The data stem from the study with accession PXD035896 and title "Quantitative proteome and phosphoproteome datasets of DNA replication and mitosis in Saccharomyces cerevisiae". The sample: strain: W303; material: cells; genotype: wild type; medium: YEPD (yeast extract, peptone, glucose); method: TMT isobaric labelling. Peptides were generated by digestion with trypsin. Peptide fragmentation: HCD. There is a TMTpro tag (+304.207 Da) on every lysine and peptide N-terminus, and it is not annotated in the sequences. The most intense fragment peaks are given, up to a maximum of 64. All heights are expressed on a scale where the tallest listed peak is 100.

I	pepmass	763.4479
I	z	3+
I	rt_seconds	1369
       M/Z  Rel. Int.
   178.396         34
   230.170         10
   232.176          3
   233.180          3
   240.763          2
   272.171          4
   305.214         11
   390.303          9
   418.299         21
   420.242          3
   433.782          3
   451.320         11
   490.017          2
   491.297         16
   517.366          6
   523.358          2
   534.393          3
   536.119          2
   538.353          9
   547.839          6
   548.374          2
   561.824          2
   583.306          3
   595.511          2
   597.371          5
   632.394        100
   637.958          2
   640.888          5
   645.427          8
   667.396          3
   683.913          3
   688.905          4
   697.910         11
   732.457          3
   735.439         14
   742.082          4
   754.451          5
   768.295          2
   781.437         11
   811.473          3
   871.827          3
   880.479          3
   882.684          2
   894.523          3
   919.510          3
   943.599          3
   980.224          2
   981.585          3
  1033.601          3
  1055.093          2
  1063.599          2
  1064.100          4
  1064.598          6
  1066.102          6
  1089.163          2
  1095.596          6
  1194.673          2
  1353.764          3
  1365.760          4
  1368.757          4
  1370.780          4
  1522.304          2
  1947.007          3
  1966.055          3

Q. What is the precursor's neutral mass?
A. In daltons, 2287.322, from (m/z − 1.00728) × 3.

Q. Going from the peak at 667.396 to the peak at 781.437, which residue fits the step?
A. The peaks are 114.041 apart, matching asparagine (N) with residue mass 114.043.

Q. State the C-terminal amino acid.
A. Lysine, i.e. K.

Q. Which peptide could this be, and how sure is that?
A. KEDIVSNINESK, 0.99

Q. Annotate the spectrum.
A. [(305.214, "cleaved tag"), (433.782, "b_2^2"), (451.320, "y_1"), (491.297, "b_3^2"), (538.353, "y_2"), (547.839, "b_4^2"), (597.371, "b_5^2"), (640.888, "b_6^2"), (667.396, "y_3"), (688.905, "b_7-H2O^2"), (697.910, "b_7^2"), (754.451, "b_8^2"), (781.437, "y_4"), (811.473, "b_9^2"), (894.523, "y_5"), (919.510, "b_11^2"), (981.585, "b_3"), (1095.596, "y_7"), (1194.673, "y_8")]

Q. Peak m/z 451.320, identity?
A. m/z 451.320 represents y_1, namely the last residue (K), charge 1+.

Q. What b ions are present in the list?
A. b2, b3, b4, b5, b6, b7, b8, b9 and b11.